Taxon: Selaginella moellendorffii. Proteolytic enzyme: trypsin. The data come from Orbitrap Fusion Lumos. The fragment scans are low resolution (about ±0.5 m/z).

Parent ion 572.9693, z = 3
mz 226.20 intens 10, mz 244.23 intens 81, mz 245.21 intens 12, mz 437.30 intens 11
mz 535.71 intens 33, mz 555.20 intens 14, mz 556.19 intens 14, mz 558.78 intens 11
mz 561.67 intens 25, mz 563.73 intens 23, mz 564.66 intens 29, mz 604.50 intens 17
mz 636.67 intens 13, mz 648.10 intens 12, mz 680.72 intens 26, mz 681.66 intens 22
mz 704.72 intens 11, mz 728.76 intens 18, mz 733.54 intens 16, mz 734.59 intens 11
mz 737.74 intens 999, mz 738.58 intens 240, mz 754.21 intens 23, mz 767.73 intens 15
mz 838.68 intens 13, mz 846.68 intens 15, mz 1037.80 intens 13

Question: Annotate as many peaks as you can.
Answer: y(2) +PK = 244.23, y(14)^2 = 754.21, y(15)^3 +P = 535.71, b(8) = 838.68, b(14)^2 = 737.74

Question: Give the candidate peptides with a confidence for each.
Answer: {"IPVISNVDAQPHSDPK": "99%"}

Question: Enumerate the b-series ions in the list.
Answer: b8 and b14.

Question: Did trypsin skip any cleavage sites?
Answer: No missed cleavages.